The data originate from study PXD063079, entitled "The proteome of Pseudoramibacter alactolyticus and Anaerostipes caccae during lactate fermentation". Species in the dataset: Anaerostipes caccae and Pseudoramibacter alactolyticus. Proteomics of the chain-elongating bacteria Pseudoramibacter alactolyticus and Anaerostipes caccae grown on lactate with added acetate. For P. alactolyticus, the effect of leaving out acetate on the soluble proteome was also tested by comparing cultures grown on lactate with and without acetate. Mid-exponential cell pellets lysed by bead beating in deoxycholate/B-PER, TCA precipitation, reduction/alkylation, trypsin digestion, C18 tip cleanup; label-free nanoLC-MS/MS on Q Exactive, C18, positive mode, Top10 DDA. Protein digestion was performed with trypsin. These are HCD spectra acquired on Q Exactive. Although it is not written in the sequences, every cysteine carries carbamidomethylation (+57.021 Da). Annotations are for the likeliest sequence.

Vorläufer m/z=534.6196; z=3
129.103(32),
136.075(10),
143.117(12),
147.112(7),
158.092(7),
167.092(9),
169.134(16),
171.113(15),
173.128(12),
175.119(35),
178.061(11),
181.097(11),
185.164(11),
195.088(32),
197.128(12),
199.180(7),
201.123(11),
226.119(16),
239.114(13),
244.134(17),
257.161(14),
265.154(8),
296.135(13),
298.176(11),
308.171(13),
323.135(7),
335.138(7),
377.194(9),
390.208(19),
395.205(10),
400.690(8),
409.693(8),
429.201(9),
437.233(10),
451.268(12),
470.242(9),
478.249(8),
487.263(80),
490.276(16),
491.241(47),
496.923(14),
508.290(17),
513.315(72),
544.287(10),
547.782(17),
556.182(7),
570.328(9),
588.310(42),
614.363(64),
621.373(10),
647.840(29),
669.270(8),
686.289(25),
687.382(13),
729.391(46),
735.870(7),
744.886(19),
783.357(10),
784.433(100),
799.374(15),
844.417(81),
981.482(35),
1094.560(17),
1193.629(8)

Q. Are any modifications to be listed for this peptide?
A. Negative.

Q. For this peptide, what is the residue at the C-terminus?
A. Arginine (R)

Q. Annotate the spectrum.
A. 175.119 (y1 +R), 513.315 (y4 +PQI), 257.161 (y4(2+)), 614.363 (y5 +T), 729.391 (y6 +D), 844.417 (y7 +D), 981.482 (y8 +H), 491.241 (y8(2+)), 1094.560 (y9 +I), 547.782 (y9(2+)), 1193.629 (y10 +V), 647.840 (y11(2+) +T), 744.886 (y13(2+) +GH), 496.923 (y13(3+)), 171.113 (b2 +IG), 308.171 (b3 +H), 508.290 (b5 +TV), 621.373 (b6 +I), 437.233 (b8(2+) +HD), 158.092 (y1-NH3), 588.310 (y10-H2O(2+)), 735.870 (y13-H2O(2+)), 490.276 (b5-H2O), 143.117 (a2), 167.092 (internal-GH-CO), 173.128 (internal-TV-CO), 195.088 (internal-GH), 201.123 (internal-TV), 226.119 (internal-PQ), 239.114 (internal-HT), 296.135 (internal-GHT), 395.205 (internal-GHTV), 451.268 (internal-HTVI)

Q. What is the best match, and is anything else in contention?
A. IGHTVIHDDTPQIR (confident, 99%)